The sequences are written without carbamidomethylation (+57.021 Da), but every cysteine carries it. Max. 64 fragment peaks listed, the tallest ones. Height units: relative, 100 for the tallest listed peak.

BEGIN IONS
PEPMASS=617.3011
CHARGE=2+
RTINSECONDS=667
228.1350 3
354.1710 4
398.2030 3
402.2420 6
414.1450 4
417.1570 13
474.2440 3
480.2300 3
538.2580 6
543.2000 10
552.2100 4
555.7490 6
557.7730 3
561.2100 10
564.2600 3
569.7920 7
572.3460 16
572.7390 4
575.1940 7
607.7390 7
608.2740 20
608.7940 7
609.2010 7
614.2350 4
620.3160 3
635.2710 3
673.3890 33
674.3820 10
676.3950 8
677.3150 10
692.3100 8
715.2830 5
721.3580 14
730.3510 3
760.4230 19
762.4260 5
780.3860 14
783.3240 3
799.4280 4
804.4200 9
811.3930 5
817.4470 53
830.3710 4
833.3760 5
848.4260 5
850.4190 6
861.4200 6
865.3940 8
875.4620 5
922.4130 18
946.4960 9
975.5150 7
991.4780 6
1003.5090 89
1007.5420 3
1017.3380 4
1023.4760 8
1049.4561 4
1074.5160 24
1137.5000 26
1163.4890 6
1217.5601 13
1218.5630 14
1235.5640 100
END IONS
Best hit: TEGEGSTAVAVGR
Match probability: 0.99
Mods: none; Calculated mass: 1232.5997 Da; Error: -9.8 ppm; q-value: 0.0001; From protein: Bromodomain and PHD finger-containing protein (PDIGIT_LOCUS9092, A0A9W4XLH5); Organism: Periconia digitata; Observed mass: 1232.588 Da
Peak labels:
* 402.2420 = y4+
* 572.3460 = y6+
* 673.3890 = y7+
* 760.4230 = y8+
* 817.4470 = y9+
* 946.4960 = y10+
* 1003.5090 = y11+
* 417.1570 = b4+
* 561.2100 = b6+
* 799.4280 = y9-H2O+
* 557.7730 = y12-H2O++
* 543.2000 = b6-H2O+
* 715.2830 = b8-H2O+
* 608.7940 = parent-NH3++

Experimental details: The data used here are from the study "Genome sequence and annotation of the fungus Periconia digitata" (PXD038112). The origin of the sample is Periconia digitata. Recorded for this sample: strain: Y3 (CNCM I-4278); material: mycelium. The digestion used trypsin. MS instrument: timsTOF Pro.